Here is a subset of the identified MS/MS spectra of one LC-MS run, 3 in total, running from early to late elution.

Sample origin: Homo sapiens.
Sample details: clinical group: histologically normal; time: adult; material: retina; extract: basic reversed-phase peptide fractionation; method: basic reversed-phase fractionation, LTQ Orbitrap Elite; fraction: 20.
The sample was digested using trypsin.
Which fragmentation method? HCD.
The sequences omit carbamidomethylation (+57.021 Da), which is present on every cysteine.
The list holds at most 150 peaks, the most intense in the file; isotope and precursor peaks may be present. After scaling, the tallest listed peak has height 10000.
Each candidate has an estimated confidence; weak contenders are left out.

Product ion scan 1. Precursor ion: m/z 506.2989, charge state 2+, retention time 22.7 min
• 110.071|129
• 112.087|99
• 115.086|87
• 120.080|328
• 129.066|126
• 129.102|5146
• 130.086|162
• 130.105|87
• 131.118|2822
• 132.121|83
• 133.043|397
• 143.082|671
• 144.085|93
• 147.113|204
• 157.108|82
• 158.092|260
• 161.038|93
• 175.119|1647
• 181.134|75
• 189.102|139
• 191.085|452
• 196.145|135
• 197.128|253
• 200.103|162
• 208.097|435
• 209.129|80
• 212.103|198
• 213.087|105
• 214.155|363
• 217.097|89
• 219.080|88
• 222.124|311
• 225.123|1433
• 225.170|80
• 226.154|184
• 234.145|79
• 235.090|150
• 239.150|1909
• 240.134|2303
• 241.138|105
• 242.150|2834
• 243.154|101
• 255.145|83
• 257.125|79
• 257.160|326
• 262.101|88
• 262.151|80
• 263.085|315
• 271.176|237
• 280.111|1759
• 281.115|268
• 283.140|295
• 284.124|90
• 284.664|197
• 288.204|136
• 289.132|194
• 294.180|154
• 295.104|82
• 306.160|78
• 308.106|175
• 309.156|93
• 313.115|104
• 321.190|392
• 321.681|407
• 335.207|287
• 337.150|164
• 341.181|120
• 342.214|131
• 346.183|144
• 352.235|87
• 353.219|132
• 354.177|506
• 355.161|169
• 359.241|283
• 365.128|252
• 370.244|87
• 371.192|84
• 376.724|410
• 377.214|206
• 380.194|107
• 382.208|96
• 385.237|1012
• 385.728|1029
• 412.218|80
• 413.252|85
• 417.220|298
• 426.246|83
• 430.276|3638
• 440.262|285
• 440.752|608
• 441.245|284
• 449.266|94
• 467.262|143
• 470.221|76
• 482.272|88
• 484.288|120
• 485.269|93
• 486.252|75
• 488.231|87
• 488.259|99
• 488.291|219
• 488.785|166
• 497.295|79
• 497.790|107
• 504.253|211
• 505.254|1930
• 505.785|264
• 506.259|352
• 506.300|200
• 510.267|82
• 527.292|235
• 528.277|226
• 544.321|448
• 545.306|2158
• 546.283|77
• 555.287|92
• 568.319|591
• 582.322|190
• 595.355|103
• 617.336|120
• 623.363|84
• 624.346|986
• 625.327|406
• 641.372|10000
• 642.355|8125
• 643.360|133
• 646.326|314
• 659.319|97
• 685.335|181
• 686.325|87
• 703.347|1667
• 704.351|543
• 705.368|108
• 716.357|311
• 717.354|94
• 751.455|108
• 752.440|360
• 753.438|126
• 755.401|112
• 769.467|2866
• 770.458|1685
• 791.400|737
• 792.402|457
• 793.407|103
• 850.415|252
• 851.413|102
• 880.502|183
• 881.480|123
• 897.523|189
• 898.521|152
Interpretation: LQKPN[+0.9840]AAIR (high)
Marked peaks: 175.119: y1; 288.204: y2; 359.241: y3; 430.276: y4; 545.306: y5; 642.355: y6; 321.681: y6++; 770.458: y7; 385.728: y7++; 242.150: b2; 370.244: b3; 582.322: b5; 157.108: y1-H2O; 158.092: y1-NH3; 271.176: y2-NH3; 342.214: y3-NH3; 413.252: y4-NH3; 528.277: y5-NH3; 625.327: y6-NH3; 377.214: y7-NH3++; 881.480: y8-NH3; 441.245: y8-NH3++; 225.123: b2-NH3; 352.235: b3-H2O; 353.219: b3-NH3; 214.155: a2; 497.295: prec-H2O++; 497.790: prec-NH3++; 506.300: prec++; 284.124: int. PN[+0.9840]A; 341.181: int. KPN[+0.9840]; 355.161: int. PN[+0.9840]AA; 371.192: int. N[+0.9840]AAI; 412.218: int. KPN[+0.9840]A; 112.087: imm(R-NH3); 243.154: b2 13C; 643.360: y6 13C

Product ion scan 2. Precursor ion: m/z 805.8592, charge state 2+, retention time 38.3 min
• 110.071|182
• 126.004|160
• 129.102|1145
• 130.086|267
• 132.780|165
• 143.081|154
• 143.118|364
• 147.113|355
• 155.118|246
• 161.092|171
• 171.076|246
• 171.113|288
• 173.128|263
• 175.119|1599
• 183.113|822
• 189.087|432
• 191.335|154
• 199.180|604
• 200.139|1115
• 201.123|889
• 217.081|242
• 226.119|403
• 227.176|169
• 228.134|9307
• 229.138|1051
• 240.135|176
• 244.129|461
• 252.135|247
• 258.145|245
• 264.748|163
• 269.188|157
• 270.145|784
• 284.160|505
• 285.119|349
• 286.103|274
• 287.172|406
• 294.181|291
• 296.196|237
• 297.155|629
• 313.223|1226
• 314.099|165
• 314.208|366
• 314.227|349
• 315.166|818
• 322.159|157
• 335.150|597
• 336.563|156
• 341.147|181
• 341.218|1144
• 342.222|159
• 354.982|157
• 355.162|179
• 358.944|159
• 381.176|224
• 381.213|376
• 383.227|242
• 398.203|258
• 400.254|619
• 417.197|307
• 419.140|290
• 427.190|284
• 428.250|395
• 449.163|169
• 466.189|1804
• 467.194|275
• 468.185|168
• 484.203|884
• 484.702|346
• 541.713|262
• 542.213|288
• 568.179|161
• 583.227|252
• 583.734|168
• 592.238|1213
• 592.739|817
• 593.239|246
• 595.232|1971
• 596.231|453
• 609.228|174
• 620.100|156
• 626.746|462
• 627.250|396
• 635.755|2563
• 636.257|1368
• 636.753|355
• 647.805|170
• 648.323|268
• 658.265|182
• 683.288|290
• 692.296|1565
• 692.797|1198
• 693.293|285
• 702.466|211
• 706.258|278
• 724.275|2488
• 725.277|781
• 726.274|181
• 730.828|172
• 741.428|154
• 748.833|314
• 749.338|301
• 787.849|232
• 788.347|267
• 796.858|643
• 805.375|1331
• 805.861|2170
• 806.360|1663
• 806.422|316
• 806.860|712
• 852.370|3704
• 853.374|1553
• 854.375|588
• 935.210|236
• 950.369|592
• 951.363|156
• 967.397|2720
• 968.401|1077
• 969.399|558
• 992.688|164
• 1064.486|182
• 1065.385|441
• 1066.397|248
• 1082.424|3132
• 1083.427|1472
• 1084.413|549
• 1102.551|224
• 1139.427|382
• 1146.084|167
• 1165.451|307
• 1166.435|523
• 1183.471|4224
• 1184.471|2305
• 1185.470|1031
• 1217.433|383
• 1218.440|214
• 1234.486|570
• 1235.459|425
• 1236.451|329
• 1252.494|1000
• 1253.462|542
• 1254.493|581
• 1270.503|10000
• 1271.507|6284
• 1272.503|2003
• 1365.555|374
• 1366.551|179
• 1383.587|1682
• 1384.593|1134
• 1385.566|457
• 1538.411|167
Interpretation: GGLLSTDDKEEMCR (high)
Marked peaks: 175.119: y1; 335.150: y2; 466.189: y3; 595.232: y4; 724.275: y5; 852.370: y6; 967.397: y7; 484.203: y7++; 1082.424: y8; 541.713: y8++; 1183.471: y9; 592.238: y9++; 1270.503: y10; 635.755: y10++; 1383.587: y11; 692.296: y11++; 748.833: y12++; 228.134: b3; 341.218: b4; 428.250: b5; 449.163: y3-NH3; 706.258: y5-H2O; 950.369: y7-NH3; 1165.451: y9-H2O; 1166.435: y9-NH3; 1252.494: y10-H2O; 626.746: y10-H2O++; 683.288: y11-H2O++; 200.139: a3; 313.223: a4; 400.254: a5; 796.858: prec-H2O++; 805.861: prec++; 143.118: int. GL-CO; 161.092: int. ST-CO; 171.076: int. ST-H2O; 171.113: int. GL; 173.128: int. LS-CO; 183.113: int. LS-H2O; 189.087: int. ST; 199.180: int. LL-CO; 201.123: int. LS; 217.081: int. TD; 227.176: int. LL; 240.135: int. KE-H2O; 244.129: int. DK; 258.145: int. KE; 296.196: int. LLS-H2O; 314.208: int. LLS; 417.197: int. LSTD; 419.140: int. STDD; 229.138: b3 13C; 314.227: a4 13C; 342.222: b4 13C; 467.194: y3 13C; 484.702: y7++ 13C; 542.213: y8++ 13C; 592.739: y9++ 13C; 593.239: y9++ 13C2; 596.231: y4 13C; 627.250: y10-H2O++ 13C; 636.257: y10++ 13C; 636.753: y10++ 13C2; 692.797: y11++ 13C; 693.293: y11++ 13C2; 725.277: y5 13C; 726.274: y5 13C2; 749.338: y12++ 13C; 806.360: prec++ 13C; 806.860: prec++ 13C2; 853.374: y6 13C; 854.375: y6 13C2; 968.401: y7 13C; 969.399: y7 13C2; 1083.427: y8 13C; 1184.471: y9 13C; 1185.470: y9 13C2; 1271.507: y10 13C; 1272.503: y10 13C2; 1384.593: y11 13C

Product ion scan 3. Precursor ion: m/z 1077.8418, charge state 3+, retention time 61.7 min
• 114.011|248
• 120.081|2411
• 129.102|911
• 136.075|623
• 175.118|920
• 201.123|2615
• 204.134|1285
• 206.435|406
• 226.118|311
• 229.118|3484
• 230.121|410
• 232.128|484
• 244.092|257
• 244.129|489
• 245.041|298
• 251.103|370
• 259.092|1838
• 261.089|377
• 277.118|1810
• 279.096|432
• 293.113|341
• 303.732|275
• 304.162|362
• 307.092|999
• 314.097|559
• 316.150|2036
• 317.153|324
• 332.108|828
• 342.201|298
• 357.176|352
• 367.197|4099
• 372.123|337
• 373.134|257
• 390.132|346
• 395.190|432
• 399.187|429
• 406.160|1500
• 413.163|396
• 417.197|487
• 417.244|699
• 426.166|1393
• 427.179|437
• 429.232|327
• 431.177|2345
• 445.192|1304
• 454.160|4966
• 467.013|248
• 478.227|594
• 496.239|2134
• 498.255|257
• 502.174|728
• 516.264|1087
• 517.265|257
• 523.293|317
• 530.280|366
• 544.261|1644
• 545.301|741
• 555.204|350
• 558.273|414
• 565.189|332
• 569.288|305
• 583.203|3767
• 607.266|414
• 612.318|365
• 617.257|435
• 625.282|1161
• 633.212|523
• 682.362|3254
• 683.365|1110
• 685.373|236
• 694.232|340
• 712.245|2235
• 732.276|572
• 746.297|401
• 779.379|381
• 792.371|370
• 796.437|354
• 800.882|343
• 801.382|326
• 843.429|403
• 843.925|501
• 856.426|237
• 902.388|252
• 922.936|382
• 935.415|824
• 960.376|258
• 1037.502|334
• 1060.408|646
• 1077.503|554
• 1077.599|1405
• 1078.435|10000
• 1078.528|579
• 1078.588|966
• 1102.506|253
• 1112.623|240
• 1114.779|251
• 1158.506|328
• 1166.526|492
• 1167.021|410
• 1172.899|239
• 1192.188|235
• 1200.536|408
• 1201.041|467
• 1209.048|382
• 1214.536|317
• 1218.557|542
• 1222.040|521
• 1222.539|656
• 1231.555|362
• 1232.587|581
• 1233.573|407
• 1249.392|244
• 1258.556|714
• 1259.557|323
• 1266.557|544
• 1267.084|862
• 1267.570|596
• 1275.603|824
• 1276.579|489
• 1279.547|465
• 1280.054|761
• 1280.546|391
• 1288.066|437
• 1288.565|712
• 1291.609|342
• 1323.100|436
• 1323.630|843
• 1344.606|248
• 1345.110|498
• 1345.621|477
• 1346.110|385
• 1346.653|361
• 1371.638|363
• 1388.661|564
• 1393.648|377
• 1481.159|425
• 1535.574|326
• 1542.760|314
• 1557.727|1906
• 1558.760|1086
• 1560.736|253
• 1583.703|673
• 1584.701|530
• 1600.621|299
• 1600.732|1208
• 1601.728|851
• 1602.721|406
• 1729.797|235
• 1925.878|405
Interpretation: VESDLLDQEEMVDKPDIGSYERHQ[+0.9840]IER (fairly high)
Marked peaks: 175.118: y1; 304.162: y2; 417.244: y3; 1275.603: y10; 800.882: y13++; 1037.502: y17++; 229.118: b2; 316.150: b3; 431.177: b4; 544.261: b5; 1158.506: b10; 792.371: y13-NH3++; 856.426: y14-NH3++; 1557.727: y26-H2O++; 413.163: b4-H2O; 201.123: a2; 516.264: a5; 314.097: int. ESD-H2O; 332.108: int. ESD; 342.201: int. DLL; 357.176: int. LDQ; 372.123: int. EEM-H2O; 373.134: int. DQE; 390.132: int. EEM; 429.232: int. SDLL; 445.192: int. ESDL; 502.174: int. DQEE; 136.075: imm(Y); 230.121: b2 13C; 317.153: b3 13C; 517.265: a5 13C; 801.382: y13++ 13C